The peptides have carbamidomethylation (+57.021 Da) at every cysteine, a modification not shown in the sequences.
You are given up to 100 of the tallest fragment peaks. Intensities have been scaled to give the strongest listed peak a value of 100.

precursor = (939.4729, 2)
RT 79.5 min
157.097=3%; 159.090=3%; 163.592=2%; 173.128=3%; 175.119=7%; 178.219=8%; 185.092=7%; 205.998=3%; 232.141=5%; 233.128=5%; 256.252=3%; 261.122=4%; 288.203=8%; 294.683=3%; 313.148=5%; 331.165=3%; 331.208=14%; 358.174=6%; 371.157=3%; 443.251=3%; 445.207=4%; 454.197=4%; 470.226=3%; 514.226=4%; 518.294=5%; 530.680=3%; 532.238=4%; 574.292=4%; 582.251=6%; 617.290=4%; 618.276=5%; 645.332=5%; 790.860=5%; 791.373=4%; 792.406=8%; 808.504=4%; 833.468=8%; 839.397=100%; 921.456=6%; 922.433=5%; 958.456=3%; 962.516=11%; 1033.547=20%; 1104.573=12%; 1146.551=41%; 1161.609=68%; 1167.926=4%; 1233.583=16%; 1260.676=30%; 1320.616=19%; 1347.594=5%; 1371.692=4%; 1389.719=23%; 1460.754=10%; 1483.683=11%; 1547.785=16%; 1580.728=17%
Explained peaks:
175.119,y1 +R
288.203,y2 +L
518.294,y4 +TE
833.468,y7 +TTL
962.516,y8 +E
1033.547,y9 +A
1104.573,y10 +A
1161.609,y11 +G
1260.676,y12 +V
1389.719,y13 +E
1460.754,y14 +A
1547.785,y15 +S
331.165,b3 +TTQ
618.276,b6 +SAE
1371.692,y13-H2O
185.092,b2-H2O
313.148,b3-H2O
157.097,int. VG
Shortlist:
1) TTQSAEVGAAETTLTELR: 99%
Elemental formula: C77H132N22O32
Calculated mass: 1876.9378 Da
Precursor error: -3.5 ppm
Matched intensity: 41%
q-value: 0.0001
Source protein: Keratin, type I cytoskeletal 18 (KRT18, P05783)
Position in protein: 283-300
Observed mass: 1876.931 Da

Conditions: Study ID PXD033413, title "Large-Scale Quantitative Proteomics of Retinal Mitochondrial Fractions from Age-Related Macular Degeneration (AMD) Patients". The sample is from Homo sapiens. Conditions of this sample: material: retinal pigment epithelium, organelle-enriched fraction; clinical group: early AMD (Minnesota Grading System stage 2). The protease here was trypsin. The instrument in this experiment was Orbitrap Fusion Lumos.